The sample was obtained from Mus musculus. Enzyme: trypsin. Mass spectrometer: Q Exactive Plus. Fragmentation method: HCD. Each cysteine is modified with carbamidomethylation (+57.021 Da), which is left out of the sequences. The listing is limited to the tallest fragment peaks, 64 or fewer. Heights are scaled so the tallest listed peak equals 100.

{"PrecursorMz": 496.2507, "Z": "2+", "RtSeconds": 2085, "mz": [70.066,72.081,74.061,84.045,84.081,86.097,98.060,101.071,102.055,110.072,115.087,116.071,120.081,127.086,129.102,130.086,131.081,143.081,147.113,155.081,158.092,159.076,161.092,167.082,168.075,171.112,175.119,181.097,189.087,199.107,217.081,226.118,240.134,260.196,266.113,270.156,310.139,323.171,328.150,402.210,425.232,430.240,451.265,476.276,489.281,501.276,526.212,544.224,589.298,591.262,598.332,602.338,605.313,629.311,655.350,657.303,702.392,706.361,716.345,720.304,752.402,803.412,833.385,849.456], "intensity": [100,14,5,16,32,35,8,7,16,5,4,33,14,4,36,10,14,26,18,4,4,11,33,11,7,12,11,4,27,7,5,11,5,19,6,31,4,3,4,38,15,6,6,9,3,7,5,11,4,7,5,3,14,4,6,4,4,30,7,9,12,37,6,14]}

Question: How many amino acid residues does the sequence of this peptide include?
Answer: The peptide has 9 residues.

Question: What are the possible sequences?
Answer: STPTESELK, 99%

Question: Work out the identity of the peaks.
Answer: {"70.066": "imm P", "74.061": "imm T", "84.045": "imm E-H2O", "84.081": "imm K-NH3", "86.097": "imm L/I", "102.055": "imm E", "129.102": "y1-H2O", "130.086": "y1-NH3", "147.113": "y1", "161.092": "a2", "171.112": "TP-CO internal", "181.097": "TP-H2O internal", "189.087": "b2", "199.107": "TP internal", "217.081": "ES internal", "260.196": "y2", "310.139": "PTE-H2O internal", "328.150": "PTE internal", "402.210": "y7(2+)", "476.276": "y4", "544.224": "PTESE internal", "605.313": "y5", "657.303": "PTESEL internal", "706.361": "y6", "803.412": "y7"}

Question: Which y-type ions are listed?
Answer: y1, y2, y4, y5, y6 and y7.

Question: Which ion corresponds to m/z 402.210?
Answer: Identity of m/z 402.210: y7(2+) - the last 7 residues (PTESELK), charge 2+.

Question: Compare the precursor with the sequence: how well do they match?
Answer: The theoretical value, m/z 496.2508, yields a relative error of -0.1 ppm.